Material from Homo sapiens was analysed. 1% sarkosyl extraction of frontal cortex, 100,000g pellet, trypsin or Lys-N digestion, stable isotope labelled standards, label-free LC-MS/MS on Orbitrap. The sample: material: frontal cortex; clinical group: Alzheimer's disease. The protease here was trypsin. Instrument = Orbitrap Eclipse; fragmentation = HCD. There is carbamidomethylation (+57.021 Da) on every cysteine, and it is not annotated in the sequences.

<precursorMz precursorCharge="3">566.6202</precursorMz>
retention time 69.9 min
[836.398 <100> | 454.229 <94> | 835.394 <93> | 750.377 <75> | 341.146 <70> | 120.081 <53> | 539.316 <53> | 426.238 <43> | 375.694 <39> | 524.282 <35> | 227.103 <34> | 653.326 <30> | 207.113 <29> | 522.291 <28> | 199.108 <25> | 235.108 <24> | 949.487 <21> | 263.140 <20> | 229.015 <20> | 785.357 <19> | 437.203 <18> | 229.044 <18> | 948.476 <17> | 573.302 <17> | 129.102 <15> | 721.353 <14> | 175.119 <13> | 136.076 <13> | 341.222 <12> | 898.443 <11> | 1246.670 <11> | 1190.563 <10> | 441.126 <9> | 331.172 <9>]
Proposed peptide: STRVEFDLPEYSVR 90%
PTMs: none | Error: -1.9 ppm | Intensity explained: 44% | Cleavages seen: 6 of 13 | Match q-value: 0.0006 | From protein: Sorting nexin-30 (SNX30, Q5VWJ9) | Order not fixed by the main ion series: S1-E5, F6-D7, Y11-V13
Annotated peaks:
ion	m/z
b7+ M+1	836.398
b7+	835.394
y6+	750.377
Imm-F	120.081
y6++	375.694
y4+	524.282
y5+	653.326
b8+	948.476
b5+	573.302
y1+	175.119
Imm-Y	136.076